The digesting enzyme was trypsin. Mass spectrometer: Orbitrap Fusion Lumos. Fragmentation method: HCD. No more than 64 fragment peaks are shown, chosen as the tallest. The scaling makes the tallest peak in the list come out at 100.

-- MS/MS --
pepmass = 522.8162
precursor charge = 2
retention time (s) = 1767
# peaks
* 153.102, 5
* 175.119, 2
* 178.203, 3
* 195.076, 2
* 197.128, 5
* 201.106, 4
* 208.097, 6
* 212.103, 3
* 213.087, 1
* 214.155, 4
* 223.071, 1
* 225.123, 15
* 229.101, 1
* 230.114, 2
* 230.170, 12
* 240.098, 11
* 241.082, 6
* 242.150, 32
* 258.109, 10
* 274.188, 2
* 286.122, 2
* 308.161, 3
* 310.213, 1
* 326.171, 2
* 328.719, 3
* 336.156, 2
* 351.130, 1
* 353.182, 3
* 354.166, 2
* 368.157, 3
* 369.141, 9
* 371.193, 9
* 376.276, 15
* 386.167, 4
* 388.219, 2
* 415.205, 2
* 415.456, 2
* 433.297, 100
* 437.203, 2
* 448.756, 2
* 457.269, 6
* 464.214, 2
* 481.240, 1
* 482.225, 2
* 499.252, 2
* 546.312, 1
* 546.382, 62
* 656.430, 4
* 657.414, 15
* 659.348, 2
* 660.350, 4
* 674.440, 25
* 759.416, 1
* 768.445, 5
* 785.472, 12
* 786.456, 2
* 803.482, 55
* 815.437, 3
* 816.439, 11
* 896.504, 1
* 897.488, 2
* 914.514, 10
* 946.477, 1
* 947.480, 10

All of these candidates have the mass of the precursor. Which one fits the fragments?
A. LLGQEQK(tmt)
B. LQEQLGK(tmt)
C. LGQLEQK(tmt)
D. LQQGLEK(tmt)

The answer is B. The b and y ions that match come to 1 for A, 8 for B, 1 for C and 3 for D.

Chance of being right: 99%
What each peak is: a2 = 214.155 | b2-17 = 225.123 | int. QE-28 = 230.114 | tag ion = 230.170 | int. QE-18 = 240.098 | b2 = 242.150 | int. QE = 258.109 | b3-18 = 353.182 | b3-17 = 354.166 | int. QEQ-18 = 368.157 | b3 = 371.193 | y1 = 376.276 | int. QEQ = 386.167 | y2 = 433.297 | y6-18(2+) = 457.269 | b4-18 = 481.240 | b4-17 = 482.225 | b4 = 499.252 | y3 = 546.382 | y4-18 = 656.430 | y4-17 = 657.414 | y4 = 674.440 | y5-18 = 785.472 | y5-17 = 786.456 | y5 = 803.482 | y6-17 = 914.514